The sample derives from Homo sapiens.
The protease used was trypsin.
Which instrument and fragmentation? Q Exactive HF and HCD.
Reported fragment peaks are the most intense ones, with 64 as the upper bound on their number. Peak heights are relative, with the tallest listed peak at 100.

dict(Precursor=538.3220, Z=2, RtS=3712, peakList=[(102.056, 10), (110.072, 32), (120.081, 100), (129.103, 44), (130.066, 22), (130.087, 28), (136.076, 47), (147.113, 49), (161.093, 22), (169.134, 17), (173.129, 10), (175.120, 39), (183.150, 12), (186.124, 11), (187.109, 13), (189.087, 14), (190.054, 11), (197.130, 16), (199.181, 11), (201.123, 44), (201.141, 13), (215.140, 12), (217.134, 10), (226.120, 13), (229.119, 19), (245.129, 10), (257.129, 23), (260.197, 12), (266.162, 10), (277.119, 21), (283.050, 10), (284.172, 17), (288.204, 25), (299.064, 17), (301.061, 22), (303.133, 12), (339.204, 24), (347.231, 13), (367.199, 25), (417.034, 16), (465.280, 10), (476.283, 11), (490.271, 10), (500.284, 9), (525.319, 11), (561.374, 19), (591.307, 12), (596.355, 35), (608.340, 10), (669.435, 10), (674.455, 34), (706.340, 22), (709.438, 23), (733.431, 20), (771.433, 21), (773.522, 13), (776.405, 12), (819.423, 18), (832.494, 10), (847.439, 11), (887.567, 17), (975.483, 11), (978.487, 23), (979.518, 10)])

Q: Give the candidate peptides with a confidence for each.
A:
- TSNVLTLSLK (near certain)

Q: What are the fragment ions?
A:
129.103 → y1-H2O
130.087 → y1-NH3
147.113 → y1
161.093 → a2
189.087 → b2
260.197 → y2
303.133 → b3
347.231 → y3
561.374 → y5
674.455 → y6
773.522 → y7
887.567 → y8

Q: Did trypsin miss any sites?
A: No.

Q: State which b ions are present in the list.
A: b2 and b3.

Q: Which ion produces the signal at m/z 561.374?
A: That's y5 at m/z 561.374, in other words the last 5 residues (TLSLK), charge 1+.

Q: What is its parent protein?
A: Ubiquitin carboxyl-terminal hydrolase 36 (USP36, Q9P275), residues 320 to 329.